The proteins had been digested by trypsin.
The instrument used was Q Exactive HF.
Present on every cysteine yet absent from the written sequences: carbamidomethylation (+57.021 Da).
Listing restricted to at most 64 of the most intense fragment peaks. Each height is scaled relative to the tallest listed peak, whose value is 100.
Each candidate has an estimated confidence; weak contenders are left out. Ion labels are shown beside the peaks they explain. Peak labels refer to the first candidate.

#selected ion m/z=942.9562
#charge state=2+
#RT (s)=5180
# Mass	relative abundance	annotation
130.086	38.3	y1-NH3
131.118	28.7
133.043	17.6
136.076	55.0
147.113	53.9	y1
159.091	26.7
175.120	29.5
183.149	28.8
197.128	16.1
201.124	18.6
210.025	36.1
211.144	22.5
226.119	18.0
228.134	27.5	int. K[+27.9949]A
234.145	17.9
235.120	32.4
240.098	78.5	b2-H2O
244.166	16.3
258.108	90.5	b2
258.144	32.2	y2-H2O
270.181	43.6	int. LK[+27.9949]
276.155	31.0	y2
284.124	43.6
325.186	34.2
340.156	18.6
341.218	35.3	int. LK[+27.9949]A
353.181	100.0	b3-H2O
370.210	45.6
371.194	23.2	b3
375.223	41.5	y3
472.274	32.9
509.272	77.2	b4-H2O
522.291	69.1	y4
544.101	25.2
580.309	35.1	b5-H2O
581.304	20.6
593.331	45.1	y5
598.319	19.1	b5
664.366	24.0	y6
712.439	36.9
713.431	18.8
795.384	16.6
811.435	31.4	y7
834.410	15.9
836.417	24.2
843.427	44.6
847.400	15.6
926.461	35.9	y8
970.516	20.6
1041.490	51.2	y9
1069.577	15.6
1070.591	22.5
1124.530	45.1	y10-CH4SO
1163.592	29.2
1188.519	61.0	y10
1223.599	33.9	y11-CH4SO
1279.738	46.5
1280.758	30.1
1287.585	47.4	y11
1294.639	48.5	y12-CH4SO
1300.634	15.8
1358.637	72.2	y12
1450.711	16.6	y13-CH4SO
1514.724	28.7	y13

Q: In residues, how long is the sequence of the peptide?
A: Its length is 16 residues.

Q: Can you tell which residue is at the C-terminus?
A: That is lysine (K).

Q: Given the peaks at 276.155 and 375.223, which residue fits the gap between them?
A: Difference 99.068, in line with valine (V) (residue mass 99.068).

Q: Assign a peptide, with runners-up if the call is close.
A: EQLK[+27.9949]AVM[+15.9949]DDFAAFVEK
ID confidence: fairly confident, 90%